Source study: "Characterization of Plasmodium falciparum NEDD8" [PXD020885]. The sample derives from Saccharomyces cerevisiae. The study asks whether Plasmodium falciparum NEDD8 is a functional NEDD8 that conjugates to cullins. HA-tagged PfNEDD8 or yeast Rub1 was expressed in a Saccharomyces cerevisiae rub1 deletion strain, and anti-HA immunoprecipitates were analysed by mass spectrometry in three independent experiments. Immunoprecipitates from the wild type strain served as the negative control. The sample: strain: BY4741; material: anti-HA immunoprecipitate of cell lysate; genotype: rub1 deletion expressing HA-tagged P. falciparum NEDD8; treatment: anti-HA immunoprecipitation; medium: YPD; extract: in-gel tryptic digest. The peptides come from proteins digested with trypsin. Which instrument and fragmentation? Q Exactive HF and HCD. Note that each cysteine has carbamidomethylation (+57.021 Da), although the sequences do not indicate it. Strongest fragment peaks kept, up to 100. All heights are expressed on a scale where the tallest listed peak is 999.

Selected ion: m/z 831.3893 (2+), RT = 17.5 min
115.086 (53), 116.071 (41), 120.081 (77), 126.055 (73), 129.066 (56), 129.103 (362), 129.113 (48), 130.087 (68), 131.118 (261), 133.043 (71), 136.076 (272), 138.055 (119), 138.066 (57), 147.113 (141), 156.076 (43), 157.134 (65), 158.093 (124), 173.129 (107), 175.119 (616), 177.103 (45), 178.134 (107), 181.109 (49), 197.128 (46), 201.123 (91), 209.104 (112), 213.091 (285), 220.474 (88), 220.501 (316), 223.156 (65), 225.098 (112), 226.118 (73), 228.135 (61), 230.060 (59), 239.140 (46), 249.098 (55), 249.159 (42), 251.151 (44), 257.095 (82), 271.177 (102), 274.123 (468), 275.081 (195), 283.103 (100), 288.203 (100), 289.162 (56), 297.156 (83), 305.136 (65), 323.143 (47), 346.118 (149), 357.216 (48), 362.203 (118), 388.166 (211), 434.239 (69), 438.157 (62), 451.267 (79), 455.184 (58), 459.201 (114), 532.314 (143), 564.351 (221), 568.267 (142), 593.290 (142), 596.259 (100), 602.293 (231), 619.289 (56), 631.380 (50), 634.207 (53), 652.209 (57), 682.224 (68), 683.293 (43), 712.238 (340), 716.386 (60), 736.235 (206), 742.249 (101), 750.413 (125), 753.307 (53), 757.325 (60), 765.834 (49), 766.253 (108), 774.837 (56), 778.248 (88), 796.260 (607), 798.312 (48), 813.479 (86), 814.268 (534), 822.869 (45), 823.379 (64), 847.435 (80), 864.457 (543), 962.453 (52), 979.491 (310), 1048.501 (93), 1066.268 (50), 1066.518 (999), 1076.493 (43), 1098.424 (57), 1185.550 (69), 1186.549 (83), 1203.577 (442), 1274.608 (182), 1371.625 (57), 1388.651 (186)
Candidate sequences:
1) LCNAHSDNGELYLR (99%)
Formula: C69H108N22O24S
Calculated monoisotopic mass: 1660.7628 Da
Explained intensity: 53%
Bond coverage: 12 of 13
Protein: Nucleoporin NUP120 (NUP120, P35729)
Protein's organism: Saccharomyces cerevisiae
Precursor neutral mass: 1660.764 Da
Assignments: {"129.113": "Imm-R", "133.043": "Imm-C(cam)", "136.076": "Imm-Y", "158.093": "y1-NH3", "175.119": "y1", "181.109": "internal-AH-CO", "209.104": "internal-AH", "225.098": "internal-HS", "271.177": "y2-NH3", "274.123": "b2", "275.081": "internal-CN", "288.203": "y2", "346.118": "internal-CNA", "388.166": "b3", "434.239": "y3-NH3", "451.267": "y3", "459.201": "b4", "564.351": "y4", "568.267": "a5", "593.290": "y10-H2O²⁺", "596.259": "b5", "602.293": "y10²⁺", "683.293": "b6", "750.413": "y6", "765.834": "y13-H2O²⁺", "774.837": "y13²⁺", "798.312": "b7", "822.869": "parent-NH3²⁺", "847.435": "y7-NH3", "864.457": "y7", "962.453": "y8-NH3", "979.491": "y8", "1048.501": "y9-H2O", "1066.518": "y9", "1098.424": "b10", "1185.550": "y10-H2O", "1186.549": "y10-NH3", "1203.577": "y10", "1274.608": "y11", "1371.625": "y12-NH3", "1388.651": "y12"}